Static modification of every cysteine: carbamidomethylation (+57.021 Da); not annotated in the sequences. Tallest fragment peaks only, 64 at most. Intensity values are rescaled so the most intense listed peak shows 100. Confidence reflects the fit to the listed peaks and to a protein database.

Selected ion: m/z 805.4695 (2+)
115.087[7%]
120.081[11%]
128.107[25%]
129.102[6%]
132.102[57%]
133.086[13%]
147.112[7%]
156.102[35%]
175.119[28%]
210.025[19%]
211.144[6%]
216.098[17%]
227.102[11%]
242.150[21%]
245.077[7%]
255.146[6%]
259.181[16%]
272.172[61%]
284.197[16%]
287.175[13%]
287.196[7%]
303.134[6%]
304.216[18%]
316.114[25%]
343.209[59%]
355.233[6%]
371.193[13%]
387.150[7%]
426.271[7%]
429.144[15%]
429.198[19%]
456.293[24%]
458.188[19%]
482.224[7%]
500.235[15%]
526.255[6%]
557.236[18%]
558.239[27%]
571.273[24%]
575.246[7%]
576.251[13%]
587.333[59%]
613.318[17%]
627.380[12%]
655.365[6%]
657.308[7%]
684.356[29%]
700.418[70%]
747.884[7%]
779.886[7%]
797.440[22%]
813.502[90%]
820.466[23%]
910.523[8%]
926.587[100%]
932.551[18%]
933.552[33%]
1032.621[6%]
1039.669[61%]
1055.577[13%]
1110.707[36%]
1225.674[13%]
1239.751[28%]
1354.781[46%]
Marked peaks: 115.09 a(2) | 175.12 y(1) | 245.08 internal-DE | 255.15 y(2)-NH3 | 272.17 y(2) | 316.11 internal-DEA | 343.21 y(3) | 371.19 b(4) | 429.20 internal-AIDE | 456.29 y(4) | 482.22 b(5)-H2O | 500.24 b(5) | 571.27 b(6) | 587.33 y(5) | 684.36 b(7) | 700.42 y(6) | 797.44 b(8) | 813.50 y(7) | 910.52 b(9) | 926.59 y(8) | 1039.67 y(9) | 1110.71 y(10) | 1239.75 y(11) | 1354.78 y(12)
Possible sequences:
- AAIDEALLLLMLAPR (high)
Modified residues: none
Error: -1.8 ppm
Neutral mass: 1608.924 Da
Residues the ladder does not order: A1-I3

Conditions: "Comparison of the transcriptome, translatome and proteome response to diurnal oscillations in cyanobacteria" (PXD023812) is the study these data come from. Organism of origin: Synechocystis sp. PCC 6803 substr. GT-I. Enzyme: trypsin. The measurements used Q Exactive HF as the mass spectrometer and HCD for fragmentation.